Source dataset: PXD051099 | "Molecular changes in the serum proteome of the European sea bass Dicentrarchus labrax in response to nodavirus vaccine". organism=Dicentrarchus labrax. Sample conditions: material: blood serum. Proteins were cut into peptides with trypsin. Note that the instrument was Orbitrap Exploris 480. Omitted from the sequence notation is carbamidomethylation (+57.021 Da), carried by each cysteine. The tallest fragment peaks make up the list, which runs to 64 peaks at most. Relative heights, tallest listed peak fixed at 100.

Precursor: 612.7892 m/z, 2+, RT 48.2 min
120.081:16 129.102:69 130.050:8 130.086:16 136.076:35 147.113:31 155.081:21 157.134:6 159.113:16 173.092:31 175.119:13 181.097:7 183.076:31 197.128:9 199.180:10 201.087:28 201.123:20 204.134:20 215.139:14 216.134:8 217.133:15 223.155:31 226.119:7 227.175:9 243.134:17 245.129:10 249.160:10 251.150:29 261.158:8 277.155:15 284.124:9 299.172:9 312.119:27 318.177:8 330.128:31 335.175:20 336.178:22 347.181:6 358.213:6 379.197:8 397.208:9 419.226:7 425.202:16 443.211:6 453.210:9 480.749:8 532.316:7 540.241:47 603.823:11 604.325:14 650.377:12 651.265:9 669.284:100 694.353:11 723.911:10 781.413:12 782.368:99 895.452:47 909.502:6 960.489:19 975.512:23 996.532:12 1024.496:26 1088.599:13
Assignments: 453.210: y(3) +YRD, 540.241: y(4) +S, 669.284: y(5) +E, 782.368: y(6) +L, 895.452: y(7) +L, 1024.496: y(8) +E, 201.087: b(2) +EA, 330.128: b(3) +E, 443.211: b(4) +L, 183.076: b(2)-H2O, 312.119: b(3)-H2O, 425.202: b(4)-H2O, 173.092: a(2), 199.180: int(LL-CO), 215.139: int(EL-CO), 227.175: int(LL), 243.134: int(EL), 136.076: imm. Y
First choice: EAELLESYRD
ID confidence: 99%
Modified residues: none; Calculated monoisotopic mass: 1223.5670 Da; Matched intensity: 47%; Backbone bonds with an ion: 6 of 9; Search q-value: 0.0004; Protein match: Prothrombin (f2, A0A8C4GZK5); Residues: 346-355; Species: Dicentrarchus labrax